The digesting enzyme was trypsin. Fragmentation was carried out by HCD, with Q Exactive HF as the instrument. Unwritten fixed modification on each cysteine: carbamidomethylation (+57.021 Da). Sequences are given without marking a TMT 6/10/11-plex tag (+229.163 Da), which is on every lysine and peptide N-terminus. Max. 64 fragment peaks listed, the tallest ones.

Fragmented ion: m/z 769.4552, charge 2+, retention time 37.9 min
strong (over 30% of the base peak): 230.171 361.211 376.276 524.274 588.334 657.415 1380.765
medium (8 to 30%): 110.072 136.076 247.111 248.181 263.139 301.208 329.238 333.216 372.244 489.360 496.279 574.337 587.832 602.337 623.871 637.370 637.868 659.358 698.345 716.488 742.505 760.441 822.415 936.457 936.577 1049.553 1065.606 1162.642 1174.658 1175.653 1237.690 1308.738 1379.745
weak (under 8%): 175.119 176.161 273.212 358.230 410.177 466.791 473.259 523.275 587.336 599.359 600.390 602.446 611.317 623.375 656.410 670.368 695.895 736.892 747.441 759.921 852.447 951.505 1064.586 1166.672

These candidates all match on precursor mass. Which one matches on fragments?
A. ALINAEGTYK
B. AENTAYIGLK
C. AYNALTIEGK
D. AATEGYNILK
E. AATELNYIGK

Answer: D

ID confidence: secure, 99%
Marked peaks: 136.076 [immonium Y], 230.171 [tag ion], 273.212 [a1], 301.208 [b1], 372.244 [b2], 376.276 [y1], 489.360 [y2], 574.337 [a4], 602.337 [b4], 602.446 [y3], 659.358 [b5], 716.488 [y4], 760.441 [p-H2O^2], 822.415 [b6], 936.457 [b7], 936.577 [y6], 1049.553 [b8], 1065.606 [y7], 1162.642 [b9], 1166.672 [y8], 1237.690 [y9]